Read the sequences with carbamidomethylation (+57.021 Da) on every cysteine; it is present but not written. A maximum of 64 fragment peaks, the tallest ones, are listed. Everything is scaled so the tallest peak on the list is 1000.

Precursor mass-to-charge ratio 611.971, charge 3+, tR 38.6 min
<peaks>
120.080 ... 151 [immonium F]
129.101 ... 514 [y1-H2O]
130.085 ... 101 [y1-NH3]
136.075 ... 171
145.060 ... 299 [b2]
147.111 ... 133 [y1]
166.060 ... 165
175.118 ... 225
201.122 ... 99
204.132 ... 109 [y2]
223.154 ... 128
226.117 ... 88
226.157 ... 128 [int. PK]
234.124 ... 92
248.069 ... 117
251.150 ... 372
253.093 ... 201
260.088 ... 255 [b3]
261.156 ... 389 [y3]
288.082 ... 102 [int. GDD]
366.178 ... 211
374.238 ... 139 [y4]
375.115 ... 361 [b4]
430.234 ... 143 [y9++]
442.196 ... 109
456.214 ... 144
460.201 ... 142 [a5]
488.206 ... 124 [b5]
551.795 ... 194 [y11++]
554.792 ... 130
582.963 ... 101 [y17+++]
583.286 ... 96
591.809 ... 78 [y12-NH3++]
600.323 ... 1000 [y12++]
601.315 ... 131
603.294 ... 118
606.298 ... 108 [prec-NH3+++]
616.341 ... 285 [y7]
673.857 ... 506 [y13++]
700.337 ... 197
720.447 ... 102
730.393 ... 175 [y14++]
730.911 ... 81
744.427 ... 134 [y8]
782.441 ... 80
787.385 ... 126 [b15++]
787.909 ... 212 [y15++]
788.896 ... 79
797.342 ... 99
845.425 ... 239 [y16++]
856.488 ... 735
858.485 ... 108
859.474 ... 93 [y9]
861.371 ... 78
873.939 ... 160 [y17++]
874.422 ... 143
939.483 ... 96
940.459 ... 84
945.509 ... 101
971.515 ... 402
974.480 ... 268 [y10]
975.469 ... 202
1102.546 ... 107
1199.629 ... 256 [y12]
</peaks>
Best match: SGDDLFPKDDKGNAIGGK (firm)
Intensity explained: 57%
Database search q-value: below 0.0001
Protein: Aldo-keto reductase family 1 member B10 (AKR1B10, O60218)
Location: 118-135
Protein's organism: Homo sapiens
Neutral mass: 1832.891 Da
Order not shown by the fragments: G12-A14

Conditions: The specimen is from Homo sapiens. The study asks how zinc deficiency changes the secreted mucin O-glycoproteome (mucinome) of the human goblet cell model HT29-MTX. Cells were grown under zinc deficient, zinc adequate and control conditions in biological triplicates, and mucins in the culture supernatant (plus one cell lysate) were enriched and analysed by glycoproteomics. The proteins were cleaved with trypsin. Instrument: Orbitrap Eclipse (fragmentation by HCD).